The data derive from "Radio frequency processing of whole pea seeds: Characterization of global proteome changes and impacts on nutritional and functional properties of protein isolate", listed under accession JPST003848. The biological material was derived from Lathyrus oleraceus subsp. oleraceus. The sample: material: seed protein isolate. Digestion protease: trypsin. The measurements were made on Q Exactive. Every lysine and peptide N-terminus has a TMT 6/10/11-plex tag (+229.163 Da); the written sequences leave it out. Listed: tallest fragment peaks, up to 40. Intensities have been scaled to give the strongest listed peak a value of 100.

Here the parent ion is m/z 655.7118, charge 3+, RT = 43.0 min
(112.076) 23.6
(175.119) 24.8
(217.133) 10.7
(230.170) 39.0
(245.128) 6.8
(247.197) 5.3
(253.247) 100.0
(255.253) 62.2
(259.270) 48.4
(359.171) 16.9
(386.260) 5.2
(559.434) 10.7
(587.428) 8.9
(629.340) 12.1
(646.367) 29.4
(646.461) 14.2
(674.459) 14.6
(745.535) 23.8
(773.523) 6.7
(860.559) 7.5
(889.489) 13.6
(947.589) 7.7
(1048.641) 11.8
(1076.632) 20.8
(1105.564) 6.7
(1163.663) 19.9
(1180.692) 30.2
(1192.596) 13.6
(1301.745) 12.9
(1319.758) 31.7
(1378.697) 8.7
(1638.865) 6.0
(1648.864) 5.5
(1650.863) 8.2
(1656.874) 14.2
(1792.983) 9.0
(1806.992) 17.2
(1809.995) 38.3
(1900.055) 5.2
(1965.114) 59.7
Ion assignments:
- 175.119: y1
- 230.170: tag ion
- 359.171: int. PFN
- 559.434: a1
- 587.428: b1
- 629.340: y5-NH3
- 646.367: y5
- 646.461: a2
- 674.459: b2
- 745.535: a3
- 773.523: b3
- 860.559: b4
- 947.589: b5
- 1105.564: y9
- 1192.596: y10
- 1301.745: b8-H2O
- 1319.758: b8
- 1378.697: y12
- 1965.114: parent
Proposed peptide: KSVSSRSEPFNLR - 99%
Modifications: only the fixed ones
Calculated monoisotopic mass: 1964.1209 Da
Mass error: -3.7 ppm
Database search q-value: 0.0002
Protein: Cupin type-1 domain-containing protein (KIW84_050650, A0A9D5AEW2)
Species: Pisum sativum
Precursor neutral mass: 1964.114 Da